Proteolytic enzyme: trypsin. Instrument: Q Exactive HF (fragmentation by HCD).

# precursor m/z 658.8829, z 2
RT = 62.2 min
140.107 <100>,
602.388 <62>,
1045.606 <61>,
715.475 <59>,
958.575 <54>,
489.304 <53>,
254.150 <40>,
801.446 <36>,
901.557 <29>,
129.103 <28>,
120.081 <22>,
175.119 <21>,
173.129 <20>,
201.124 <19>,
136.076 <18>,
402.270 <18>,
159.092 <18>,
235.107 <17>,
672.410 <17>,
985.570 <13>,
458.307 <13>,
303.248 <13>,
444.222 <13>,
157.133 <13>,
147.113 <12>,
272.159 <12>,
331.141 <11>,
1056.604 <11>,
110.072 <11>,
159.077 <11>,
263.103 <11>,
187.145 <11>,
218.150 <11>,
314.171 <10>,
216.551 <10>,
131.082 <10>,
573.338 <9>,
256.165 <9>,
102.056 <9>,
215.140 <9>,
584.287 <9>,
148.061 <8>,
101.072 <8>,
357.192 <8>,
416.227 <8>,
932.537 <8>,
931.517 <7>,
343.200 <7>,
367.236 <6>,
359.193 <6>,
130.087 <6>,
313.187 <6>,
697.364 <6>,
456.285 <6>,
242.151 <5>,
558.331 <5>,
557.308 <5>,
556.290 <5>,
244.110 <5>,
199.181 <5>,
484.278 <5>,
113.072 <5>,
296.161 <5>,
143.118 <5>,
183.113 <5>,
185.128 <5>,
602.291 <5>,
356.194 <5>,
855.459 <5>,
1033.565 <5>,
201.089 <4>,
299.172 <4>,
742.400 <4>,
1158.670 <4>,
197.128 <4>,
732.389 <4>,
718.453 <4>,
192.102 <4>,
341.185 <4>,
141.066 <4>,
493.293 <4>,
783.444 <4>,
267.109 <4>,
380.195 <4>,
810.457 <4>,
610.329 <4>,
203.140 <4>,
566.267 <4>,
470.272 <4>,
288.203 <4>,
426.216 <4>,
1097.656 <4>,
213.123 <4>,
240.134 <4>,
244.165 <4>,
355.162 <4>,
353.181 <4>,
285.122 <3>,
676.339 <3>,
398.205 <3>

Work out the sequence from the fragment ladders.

For precursor m/z 658.8829 and charge 2+: neutral mass 1315.751 Da.

y ladder, read from the C-terminal end, beginning with water plus a proton (19.018):
y1 147.113: +128.095 = K
y2 218.150: +71.037 = A
y ion 402.270: +184.120 = a gap (could be A + L/I, in either order)
y ion 489.304: +87.034 = S
y ion 602.388: +113.084 = L/I
y ion 715.475: +113.087 = L/I
y ion 901.557: +186.082 = W
y ion 958.575: +57.018 = G
y ion 1045.606: +87.031 = S
From the final y ion to the whole peptide (MH+): 271.15 = residues left unassigned

b series read N-terminus first; origin at a proton (1.007):
b2 159.077: +158.070 = a gap (could be A + S, or G + T, in either order)
b3 272.159: +113.082 = L/I
b4 359.193: +87.034 = S
b6 602.291: +243.098 = a gap (could be D + Q, or E + N, or G + W, in either order)

Together the steps give [158.070 Da]LSGWLLS[184.120 Da]AK, with each open stretch written as its mass. Mass does not tell L from I, so L stands for either.

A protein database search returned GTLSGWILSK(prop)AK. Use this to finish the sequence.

Gap 158.070 -> GT (158.069)
Gap 184.120 -> K(prop) (184.121)
Peptide mass: 1315.750 Da (calculated).

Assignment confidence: 90%
Labelled peaks:
602.388	y5
1045.606	y9
715.475	y6
958.575	y8
489.304	y4
254.150	b3-H2O
901.557	y7
129.103	y1-H2O
201.124	y2-NH3
402.270	y3
159.092	imm. W
444.222	internal LSGW
147.113	y1
272.159	b3
331.141	internal SGW
159.077	b2
187.145	internal TL-CO
218.150	y2
131.082	a2
256.165	internal K(prop)A
215.140	internal TL
584.287	b6-H2O
357.192	internal GWI
343.200	internal SK(prop)A
359.193	b4
130.087	y1-NH3
697.364	b7-H2O
456.285	internal LSK(prop)A
244.110	internal GW
602.291	b6
197.128	internal TL-H2O
341.185	b4-H2O
141.066	b2-H2O
810.457	b8-H2O
244.165	a3
398.205	b5-H2O